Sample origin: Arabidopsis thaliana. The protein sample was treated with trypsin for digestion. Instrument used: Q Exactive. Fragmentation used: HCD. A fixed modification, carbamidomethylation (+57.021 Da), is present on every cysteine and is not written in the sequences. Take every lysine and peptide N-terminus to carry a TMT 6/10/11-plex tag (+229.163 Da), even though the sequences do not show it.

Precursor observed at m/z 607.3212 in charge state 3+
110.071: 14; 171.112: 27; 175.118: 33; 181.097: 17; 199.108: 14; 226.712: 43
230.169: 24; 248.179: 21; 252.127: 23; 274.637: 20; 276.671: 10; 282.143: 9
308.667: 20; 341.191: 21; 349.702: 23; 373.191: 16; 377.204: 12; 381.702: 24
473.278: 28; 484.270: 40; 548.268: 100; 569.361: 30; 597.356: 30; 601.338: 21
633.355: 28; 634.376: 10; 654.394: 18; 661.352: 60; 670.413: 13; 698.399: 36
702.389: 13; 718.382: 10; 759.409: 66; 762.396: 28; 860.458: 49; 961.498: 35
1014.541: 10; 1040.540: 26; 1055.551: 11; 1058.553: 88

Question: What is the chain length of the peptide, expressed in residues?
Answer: 15 residues long.

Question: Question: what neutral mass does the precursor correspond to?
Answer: (m/z − 1.00728) × 3 = 1818.942 Da.

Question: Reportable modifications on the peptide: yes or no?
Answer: Yes, it carries oxidation on M1.

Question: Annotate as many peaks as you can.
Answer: 175.118 y1; 473.278 y4; 601.338 y5; 702.389 y6; 759.409 y7; 860.458 y8; 961.498 y9; 1058.553 y10; 377.204 b1; 548.268 b3; 661.352 b4; 762.396 b5; 1040.540 y10-H2O; 484.270 b3-CH4SO; 597.356 b4-CH4SO; 698.399 b5-CH4SO; 633.355 a4; 171.112 int(TP-CO); 181.097 int(TP-H2O); 199.108 int(TP); 230.169 cleaved tag

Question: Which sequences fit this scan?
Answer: M[Oxidation]GNITPTTGTQGQIR
How sure: 0.99
Competing matches: nothing close

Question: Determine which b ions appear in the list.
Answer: b1, b3, b4 and b5.

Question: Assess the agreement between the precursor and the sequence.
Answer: The m/z should be 607.3226 in theory, so the error is -2.4 ppm.

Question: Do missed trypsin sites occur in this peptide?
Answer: There are none.

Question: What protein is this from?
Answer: Peroxidase 33 (PER33, P24101), residues 315 to 329; the same sequence is also encoded elsewhere (other genes: 5).